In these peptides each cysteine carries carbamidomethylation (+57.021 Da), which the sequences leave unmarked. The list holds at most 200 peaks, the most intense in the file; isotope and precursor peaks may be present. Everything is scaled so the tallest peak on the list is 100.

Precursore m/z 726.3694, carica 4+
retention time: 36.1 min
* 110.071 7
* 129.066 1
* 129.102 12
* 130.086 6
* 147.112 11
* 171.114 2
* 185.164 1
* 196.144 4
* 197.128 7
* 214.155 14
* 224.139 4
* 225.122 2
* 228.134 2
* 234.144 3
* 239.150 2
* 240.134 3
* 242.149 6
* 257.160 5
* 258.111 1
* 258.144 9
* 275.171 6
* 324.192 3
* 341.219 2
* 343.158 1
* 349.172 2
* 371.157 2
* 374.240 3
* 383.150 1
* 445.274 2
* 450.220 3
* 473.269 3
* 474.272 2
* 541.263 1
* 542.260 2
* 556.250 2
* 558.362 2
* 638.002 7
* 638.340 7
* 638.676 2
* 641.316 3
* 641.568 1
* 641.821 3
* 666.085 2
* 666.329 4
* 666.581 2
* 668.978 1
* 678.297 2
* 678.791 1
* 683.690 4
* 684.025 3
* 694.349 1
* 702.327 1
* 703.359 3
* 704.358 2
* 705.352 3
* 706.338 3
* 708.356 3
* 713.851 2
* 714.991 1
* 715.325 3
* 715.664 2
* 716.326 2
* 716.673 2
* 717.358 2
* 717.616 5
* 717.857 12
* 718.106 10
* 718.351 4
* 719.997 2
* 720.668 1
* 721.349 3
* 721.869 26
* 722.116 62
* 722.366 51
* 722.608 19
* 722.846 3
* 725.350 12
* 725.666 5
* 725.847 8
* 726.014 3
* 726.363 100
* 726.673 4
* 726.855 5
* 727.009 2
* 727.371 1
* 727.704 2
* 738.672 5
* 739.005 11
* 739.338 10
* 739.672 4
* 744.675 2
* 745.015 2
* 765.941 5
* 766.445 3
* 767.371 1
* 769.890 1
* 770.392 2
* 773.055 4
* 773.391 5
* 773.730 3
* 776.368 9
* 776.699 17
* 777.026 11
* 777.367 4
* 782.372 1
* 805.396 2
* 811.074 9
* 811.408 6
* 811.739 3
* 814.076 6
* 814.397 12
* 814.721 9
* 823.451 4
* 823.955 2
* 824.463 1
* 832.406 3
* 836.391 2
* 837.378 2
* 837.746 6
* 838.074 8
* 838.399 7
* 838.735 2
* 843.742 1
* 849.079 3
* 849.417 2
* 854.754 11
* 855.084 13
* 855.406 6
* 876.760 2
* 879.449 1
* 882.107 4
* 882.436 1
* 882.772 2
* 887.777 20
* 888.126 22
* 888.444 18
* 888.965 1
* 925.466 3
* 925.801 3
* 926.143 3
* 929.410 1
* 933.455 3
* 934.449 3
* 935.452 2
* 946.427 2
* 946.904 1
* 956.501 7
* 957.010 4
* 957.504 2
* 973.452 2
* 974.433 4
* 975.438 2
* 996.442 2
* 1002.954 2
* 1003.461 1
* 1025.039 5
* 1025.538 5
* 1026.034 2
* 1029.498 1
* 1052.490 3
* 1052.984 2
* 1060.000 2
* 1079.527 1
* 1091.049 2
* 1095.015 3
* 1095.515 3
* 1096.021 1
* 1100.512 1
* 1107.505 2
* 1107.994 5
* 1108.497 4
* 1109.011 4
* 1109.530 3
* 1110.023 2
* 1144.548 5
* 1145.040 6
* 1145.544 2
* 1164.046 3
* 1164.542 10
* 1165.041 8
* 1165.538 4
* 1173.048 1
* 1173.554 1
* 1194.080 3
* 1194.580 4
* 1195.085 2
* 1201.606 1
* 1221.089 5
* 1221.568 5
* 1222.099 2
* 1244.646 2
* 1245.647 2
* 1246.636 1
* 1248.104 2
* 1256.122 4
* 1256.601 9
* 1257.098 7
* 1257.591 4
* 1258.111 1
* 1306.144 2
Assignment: QLVMNHMHHEDQQVRYNALLAVQK
How sure: confident
Modified residues: none
Theoretical neutral mass: 2901.4490 Da
Precursor mass error: -0.2 ppm
Intensity explained: 57%
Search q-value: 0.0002
Observed mass: 2901.448 Da
Fragment matches:
147.112 y(1)+
275.171 y(2)+
374.240 y(3)+
445.274 y(4)+
558.362 y(5)+
765.941 y(13)++
823.451 y(14)++
956.501 y(16)++
638.002 y(16)+++
1025.039 y(17)++
683.690 y(17)+++
773.055 y(19)+++
811.074 y(20)+++
854.754 y(21)+++
641.316 y(21)++++
887.777 y(22)+++
666.085 y(22)++++
925.466 y(23)+++
694.349 y(23)++++
242.149 b(2)+
341.219 b(3)+
744.675 b(18)+++
1173.048 b(19)++
782.372 b(19)+++
843.742 b(21)+++
876.760 b(22)+++
129.102 y(1)-H2O+
130.086 y(1)-NH3+
257.160 y(2)-H2O+
258.144 y(2)-NH3+
879.449 y(15)-NH3++
224.139 b(2)-H2O+
225.122 b(2)-NH3+
324.192 b(3)-NH3+
705.352 b(6)-H2O+
706.338 b(6)-NH3+
836.391 b(7)-H2O+
837.378 b(7)-NH3+
973.452 b(8)-H2O+
974.433 b(8)-NH3+
556.250 b(9)-NH3++
1107.505 b(18)-H2O++
1107.994 b(18)-NH3++
1164.046 b(19)-H2O++
1164.542 b(19)-NH3++
1221.089 b(20)-NH3++
1256.122 b(21)-H2O++
1256.601 b(21)-NH3++
1306.144 b(22)-NH3++
214.155 a(2)+
721.869 parent-H2O++++
722.116 parent-NH3++++
726.363 parent++++
171.114 int. AV
228.134 int. QV
383.150 int. MNH
110.071 imm H
638.340 y(16)+++ isotope
638.676 y(16)+++ 2nd isotope
641.568 y(21)++++ isotope
641.821 y(21)++++ 2nd isotope
684.025 y(17)+++ isotope
722.366 parent-NH3++++ isotope
745.015 b(18)+++ isotope
766.445 y(13)++ isotope
773.391 y(19)+++ isotope
773.730 y(19)+++ 2nd isotope
811.408 y(20)+++ isotope
811.739 y(20)+++ 2nd isotope
823.955 y(14)++ isotope
824.463 y(14)++ 2nd isotope
855.084 y(21)+++ isotope
925.801 y(23)+++ isotope
926.143 y(23)+++ 2nd isotope
957.010 y(16)++ isotope
957.504 y(16)++ 2nd isotope
975.438 b(8)-NH3+ isotope
1025.538 y(17)++ isotope
1026.034 y(17)++ 2nd isotope
1108.497 b(18)-NH3++ isotope
1165.041 b(19)-NH3++ isotope
1165.538 b(19)-NH3++ 2nd isotope
1173.554 b(19)++ isotope
1257.098 b(21)-NH3++ isotope
1257.591 b(21)-NH3++ 2nd isotope

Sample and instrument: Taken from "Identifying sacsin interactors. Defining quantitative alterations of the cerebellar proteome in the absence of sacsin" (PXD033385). Species listed for the study: Homo sapiens and Mus musculus. Recorded for this sample: strain: C57BL/6; material: cerebellum; genotype: wild type; extract: whole tissue lysate (8 M urea); method: Orbitrap Exploris 480. Peptides were generated by digestion with trypsin. For these spectra the fragmentation method was HCD.